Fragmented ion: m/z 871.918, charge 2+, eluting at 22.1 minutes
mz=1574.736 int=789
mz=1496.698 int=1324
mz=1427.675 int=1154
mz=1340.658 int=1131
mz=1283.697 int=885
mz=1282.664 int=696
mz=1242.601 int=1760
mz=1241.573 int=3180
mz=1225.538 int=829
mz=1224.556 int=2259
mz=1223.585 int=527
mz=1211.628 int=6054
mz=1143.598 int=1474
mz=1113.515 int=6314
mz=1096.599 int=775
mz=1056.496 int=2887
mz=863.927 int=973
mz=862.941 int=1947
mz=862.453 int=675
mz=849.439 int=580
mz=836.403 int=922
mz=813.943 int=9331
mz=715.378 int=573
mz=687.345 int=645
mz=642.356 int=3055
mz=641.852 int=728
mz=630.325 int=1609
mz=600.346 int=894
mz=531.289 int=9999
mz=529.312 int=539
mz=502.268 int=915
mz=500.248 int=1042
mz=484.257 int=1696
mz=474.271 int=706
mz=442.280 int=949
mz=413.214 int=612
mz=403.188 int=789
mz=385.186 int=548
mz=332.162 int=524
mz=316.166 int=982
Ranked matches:
  APFSVQGPEDDASPVAR: confident
Modifications: none; Formula: C75H115N21O27; Calculated monoisotopic mass: 1741.8271 Da; Bonds covered: 11 of 16; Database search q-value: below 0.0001; Taxon: Myxococcus xanthus; Neutral mass: 1741.821 Da; Residues the ladder does not order: P8-D10, P14-R17
Fragment annotation: 442.280 [y4], 529.312 [y5], 600.346 [y6], 715.378 [y7], 1056.496 [y10], 1113.515 [y11], 1241.573 [y12], 1340.658 [y13], 1427.675 [y14], 1574.736 [y15], 836.403 [y16++], 316.166 [b3], 502.268 [b5], 630.325 [b6], 687.345 [b7], 1224.556 [y12-NH3], 385.186 [b4-H2O], 484.257 [b5-H2O], 474.271 [a5], 332.162 [internal-PFS]
Probably mixed in: DLRDVPTVTVDAPSTR [z=2] - 500.248 [b4], 531.289 [y5], 1096.599 [b10], 1143.598 [y11], 1211.628 [b11], 1282.664 [b12]

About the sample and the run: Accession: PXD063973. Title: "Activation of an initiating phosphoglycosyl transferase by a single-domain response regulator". Sample species: Myxococcus xanthus DK 1622. Recorded for this sample: strain: DK1622 background; material: cells. The sample was digested using trypsin. Run on Orbitrap Exploris 480, fragmented with HCD.